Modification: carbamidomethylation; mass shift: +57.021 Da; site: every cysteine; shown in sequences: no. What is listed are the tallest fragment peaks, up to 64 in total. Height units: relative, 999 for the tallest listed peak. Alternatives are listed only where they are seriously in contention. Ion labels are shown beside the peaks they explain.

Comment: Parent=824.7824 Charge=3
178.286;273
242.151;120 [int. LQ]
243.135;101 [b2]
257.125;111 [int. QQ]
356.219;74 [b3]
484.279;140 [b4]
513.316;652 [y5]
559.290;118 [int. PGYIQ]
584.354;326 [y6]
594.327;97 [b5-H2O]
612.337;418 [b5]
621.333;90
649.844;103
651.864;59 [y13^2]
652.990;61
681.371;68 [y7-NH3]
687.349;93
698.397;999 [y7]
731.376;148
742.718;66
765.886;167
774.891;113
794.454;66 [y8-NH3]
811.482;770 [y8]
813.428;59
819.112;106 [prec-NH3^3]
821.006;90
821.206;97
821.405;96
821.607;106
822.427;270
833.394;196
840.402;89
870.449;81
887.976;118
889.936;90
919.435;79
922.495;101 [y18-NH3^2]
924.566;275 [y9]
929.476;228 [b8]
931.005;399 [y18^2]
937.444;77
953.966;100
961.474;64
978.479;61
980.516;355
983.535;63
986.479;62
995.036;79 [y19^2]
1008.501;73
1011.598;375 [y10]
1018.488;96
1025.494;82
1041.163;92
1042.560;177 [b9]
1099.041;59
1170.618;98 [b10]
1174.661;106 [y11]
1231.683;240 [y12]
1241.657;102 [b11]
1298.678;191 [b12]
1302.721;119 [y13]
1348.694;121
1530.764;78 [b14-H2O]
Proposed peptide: ELLQQPGYIQAGYSLLNAPVAAR [0.98]
Molecular formula: C112H178N30O33
Monoisotopic mass: 2471.3173 Da
Error: +3.3 ppm
Intensity explained: 64%
Bond coverage: 15 of 22
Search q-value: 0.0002
From protein: Selenocysteine-specific elongation factor (selB, P14081)
Organism: Escherichia coli
Residues whose order the peaks leave open: E1-L2, P6-Y8, P19-R23

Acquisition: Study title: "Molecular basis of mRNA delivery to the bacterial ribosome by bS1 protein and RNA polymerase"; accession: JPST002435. Sample organism: Escherichia coli. Sample details: fraction: peptide SEC fraction 7. Digestion of the proteins employed trypsin. How were the spectra acquired? On Orbitrap Fusion Lumos, using HCD.